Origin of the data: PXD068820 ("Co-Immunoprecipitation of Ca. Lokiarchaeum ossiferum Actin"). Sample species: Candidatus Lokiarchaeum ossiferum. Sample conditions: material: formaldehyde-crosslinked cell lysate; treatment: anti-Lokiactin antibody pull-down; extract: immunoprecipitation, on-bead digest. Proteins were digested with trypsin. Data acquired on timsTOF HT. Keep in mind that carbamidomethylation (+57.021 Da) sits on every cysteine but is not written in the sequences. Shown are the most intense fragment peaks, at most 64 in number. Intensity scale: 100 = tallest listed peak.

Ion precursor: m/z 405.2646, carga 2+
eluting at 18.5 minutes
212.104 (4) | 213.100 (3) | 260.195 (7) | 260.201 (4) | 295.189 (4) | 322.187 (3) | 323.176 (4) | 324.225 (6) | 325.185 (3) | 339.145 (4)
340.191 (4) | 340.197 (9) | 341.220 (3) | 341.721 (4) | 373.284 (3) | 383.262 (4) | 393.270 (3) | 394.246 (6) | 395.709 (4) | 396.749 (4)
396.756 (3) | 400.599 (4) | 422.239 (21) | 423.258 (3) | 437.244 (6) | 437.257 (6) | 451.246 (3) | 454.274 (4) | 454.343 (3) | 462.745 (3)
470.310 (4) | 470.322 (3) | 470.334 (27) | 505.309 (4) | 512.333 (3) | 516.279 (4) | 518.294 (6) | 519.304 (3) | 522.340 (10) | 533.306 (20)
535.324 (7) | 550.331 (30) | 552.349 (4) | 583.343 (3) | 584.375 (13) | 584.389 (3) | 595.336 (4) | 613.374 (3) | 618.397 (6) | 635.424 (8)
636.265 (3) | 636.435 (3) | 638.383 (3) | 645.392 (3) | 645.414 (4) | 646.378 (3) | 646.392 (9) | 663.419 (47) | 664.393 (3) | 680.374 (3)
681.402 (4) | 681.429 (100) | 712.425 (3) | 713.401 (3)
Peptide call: KPNPLIK
Match probability: 0.99
Other candidates: none found
Mods: none
Theoretical neutral mass: 808.5171 Da
Precursor mass error: -3.0 ppm
Intensity explained: 71%
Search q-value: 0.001
Protein match: Transcription regulator TrmB N-terminal domain-containing protein (NEF87_000855, A0ABY6HMF9)
Position in protein: 572-578
Protein's organism: Candidatus Lokiarchaeum
Order taken from the database: none
Ions assigned: 212.104 [internal PN], 260.195 [y2], 322.187 [b3-H2O], 323.176 [b3-NH3], 324.225 [internal PLI], 325.185 [internal NPL], 340.197 [b3], 341.220 [y6²⁺], 373.284 [y3], 396.756 [precursor-NH3²⁺], 422.239 [internal PNPL], 437.257 [b4], 470.334 [y4], 522.340 [a5], 533.306 [b5-NH3], 535.324 [internal PNPLI], 550.331 [b5], 584.375 [y5], 635.424 [a6], 645.414 [b6-H2O], 646.392 [b6-NH3], 663.419 [b6], 664.393 [y6-NH3], 681.429 [y6]